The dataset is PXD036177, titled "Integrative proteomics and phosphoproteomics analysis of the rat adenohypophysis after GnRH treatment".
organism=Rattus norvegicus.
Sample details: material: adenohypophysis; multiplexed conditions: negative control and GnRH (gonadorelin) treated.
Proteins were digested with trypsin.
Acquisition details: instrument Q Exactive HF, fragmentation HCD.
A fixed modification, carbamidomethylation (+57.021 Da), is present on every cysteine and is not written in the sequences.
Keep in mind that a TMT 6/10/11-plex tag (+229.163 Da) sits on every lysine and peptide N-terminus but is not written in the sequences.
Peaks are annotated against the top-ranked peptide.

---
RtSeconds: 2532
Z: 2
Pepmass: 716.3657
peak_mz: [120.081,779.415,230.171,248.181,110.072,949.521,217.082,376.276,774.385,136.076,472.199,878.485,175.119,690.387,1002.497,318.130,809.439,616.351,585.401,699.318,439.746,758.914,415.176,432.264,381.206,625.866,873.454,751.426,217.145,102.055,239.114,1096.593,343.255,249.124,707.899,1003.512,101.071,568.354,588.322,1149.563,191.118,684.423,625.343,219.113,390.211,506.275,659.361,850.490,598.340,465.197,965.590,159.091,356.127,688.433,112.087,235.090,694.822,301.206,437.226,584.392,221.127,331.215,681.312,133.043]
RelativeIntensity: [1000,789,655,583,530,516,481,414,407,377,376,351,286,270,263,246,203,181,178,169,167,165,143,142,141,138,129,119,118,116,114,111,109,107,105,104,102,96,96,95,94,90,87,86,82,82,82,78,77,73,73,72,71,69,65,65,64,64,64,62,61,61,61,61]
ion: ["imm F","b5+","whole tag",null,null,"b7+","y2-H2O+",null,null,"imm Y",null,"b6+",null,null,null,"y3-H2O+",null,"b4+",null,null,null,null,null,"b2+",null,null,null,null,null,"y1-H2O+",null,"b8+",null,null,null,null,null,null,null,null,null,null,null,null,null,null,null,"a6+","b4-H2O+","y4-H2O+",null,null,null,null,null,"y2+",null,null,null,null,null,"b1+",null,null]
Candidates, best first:
- TTPSYVAFTDT: 99%
Calculated mass: 1430.7132 Da
Intensity explained: 43%
Backbone bonds with an ion: 8 of 10
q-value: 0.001
Neutral mass: 1430.717 Da
Order not fixed by the main ion series: P3-S4, D10-T11